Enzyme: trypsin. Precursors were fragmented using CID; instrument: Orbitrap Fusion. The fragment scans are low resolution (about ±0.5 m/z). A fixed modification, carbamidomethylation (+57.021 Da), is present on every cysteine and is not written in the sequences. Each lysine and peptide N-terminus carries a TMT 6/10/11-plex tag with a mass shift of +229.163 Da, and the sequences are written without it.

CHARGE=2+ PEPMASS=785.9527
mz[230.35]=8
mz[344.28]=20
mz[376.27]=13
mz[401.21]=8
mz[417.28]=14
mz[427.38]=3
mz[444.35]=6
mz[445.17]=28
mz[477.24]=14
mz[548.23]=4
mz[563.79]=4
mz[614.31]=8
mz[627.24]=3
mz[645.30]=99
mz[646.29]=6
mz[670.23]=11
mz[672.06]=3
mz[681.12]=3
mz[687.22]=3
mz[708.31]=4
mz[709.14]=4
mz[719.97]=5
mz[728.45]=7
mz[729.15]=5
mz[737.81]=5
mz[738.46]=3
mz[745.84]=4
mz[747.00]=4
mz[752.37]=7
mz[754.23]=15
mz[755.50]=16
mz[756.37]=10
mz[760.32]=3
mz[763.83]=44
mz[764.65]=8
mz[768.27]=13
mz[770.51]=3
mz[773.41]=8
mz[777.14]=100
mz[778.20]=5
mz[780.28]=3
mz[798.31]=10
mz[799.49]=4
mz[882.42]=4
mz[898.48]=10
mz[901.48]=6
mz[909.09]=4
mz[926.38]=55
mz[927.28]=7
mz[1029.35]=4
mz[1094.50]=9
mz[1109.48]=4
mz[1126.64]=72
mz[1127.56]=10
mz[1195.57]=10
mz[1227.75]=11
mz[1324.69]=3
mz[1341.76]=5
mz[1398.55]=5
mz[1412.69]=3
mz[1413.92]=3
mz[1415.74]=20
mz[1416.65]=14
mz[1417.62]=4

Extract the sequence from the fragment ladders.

From precursor m/z 785.9527 and charge 2+, the neutral mass comes to 1569.891 Da.

y series | from C-terminus | start H2O + H+ (19.018):
y1 376.27: +357.25 = K(+229.16)
y2 477.24: +100.97 = T
y3 548.23: +70.99 = A
y4 645.30: +97.07 = P
y5 773.41: +128.11 = Q
y6 901.48: +128.07 = Q
y8 1126.64: +225.16 = a gap that fits P + Q (order open)
y9 1227.75: +101.11 = T
Last y -> MH+ (whole peptide): 343.15 = N with the terminal +229.16

b-ion ladder, read starting at the N-terminus, from a single proton (1.007):
b1 344.28: +343.27 = N with the terminal +229.16
b2 445.17: +100.89 = T
b4 670.23: +225.06 = a gap that fits P + Q (order open)
b5 798.31: +128.08 = Q
b6 926.38: +128.07 = Q
b8 1094.50: +168.12 = a gap that fits A + P (order open)
b9 1195.57: +101.07 = T
From the final b ion to the whole peptide (MH+ minus water): 357.32 = K(+229.16)

Combined: NT{225.06}QQPATK. These steps give only the mass of each gap.

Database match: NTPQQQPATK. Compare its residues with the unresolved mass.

225.06 = PQ (calculated 225.111)
Whole peptide: calculated 1569.888 Da, measured 1569.891.

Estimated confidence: 99%
Fragment annotation: 777.14 parent-H2O++; 645.30 y4; 1126.64 y8; 926.38 b6; 445.17 b2; 344.28 b1; 477.24 y2; 417.28 a2; 376.27 y1; 1227.75 y9; 670.23 b4; 1127.56 y8 isotope; 898.48 a6; 798.31 b5; 1195.57 b9; 1094.50 b8; 773.41 y5; 614.31 y9++; 927.28 b6 isotope; 901.48 y6; 646.29 y4 isotope; 548.23 y3; 1109.48 y8-NH3; 563.79 y8++; 799.49 b5 isotope; 627.24 y4-H2O; 780.28 b5-H2O